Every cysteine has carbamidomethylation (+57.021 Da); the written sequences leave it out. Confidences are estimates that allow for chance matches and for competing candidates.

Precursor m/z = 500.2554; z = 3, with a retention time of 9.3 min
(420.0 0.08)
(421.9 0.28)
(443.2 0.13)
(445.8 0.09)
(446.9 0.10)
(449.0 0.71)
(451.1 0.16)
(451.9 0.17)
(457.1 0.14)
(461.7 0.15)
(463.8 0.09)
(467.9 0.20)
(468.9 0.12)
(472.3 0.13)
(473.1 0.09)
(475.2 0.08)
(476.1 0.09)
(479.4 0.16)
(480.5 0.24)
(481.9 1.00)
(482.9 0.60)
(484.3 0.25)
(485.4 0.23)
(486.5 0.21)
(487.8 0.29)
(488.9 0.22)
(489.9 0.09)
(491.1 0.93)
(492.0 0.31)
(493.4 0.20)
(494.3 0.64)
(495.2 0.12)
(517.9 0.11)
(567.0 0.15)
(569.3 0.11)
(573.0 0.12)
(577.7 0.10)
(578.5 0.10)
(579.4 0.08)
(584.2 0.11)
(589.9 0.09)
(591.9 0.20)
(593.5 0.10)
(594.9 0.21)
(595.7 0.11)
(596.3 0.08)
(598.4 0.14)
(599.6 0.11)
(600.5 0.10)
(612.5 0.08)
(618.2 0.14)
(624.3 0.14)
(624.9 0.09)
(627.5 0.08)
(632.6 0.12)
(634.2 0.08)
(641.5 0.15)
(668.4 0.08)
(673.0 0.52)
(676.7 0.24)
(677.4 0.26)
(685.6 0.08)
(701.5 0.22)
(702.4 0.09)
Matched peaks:
| m/z | ion |
|---|---|
| 598.4 | y6 |
| 673.0 | y13 2+ |
| 701.5 | y14 2+ |
| 591.9 | b12 2+ |
| 641.5 | b13 2+ |
| 449.0 | y13 3+ or y9 2+ |
| 494.3 | parent-H2O 3+ |
Suggested sequence: PGPGHRSPDSGHVAK (99%)
PTMs: none | Calculated mass: 1497.7437 Da | Explained intensity: 20% | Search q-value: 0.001 | Order not shown by the fragments: P3-D9, S10-H12, A14-K15

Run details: Sample details: run type: standard; material: synthetic tryptic peptide pool. Instrument used: Orbitrap Fusion ETD. Fragmentation used: CID. Fragment masses are of low resolution, good to about 0.5 m/z. Source: synthetic peptides.